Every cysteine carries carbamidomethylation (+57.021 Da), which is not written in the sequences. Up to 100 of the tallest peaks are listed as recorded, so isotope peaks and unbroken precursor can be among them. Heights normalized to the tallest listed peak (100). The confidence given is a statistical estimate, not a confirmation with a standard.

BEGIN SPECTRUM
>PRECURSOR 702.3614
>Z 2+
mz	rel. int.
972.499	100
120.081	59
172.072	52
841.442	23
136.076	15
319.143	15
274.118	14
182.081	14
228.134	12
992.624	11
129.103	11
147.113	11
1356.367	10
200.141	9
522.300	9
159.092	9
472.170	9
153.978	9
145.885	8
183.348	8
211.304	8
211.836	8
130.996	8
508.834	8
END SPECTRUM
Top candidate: GNFIMATFYALR
Confidence: 0.90
Modifications: none
Mass error: +1.1 ppm
Bonds covered: 5 of 11
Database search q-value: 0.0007
Source protein: Small ribosomal subunit protein uS5 (Tb10.61.1960, Q388D3)
Location: 218-229
Species: Trypanosoma brucei
Order not fixed by the main ion series: G1-N2, A6-F8, Y9-R12
Ion assignments: 522.30 -> y4; 841.44 -> y7; 972.50 -> y8; 172.07 -> b2; 319.14 -> b3; 120.08 -> F immonium; 136.08 -> Y immonium

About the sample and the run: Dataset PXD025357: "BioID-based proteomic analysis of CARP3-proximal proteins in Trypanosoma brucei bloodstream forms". Taxonomy: Trypanosoma brucei. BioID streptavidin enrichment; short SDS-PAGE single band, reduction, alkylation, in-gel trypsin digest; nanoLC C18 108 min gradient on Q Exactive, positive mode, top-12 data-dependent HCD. The sample: material: cells; time: bloodstream form. The peptides result from digestion with trypsin. The peptides were measured on Q Exactive. Fragments with a clear isotope pattern were recalculated as singly charged ions.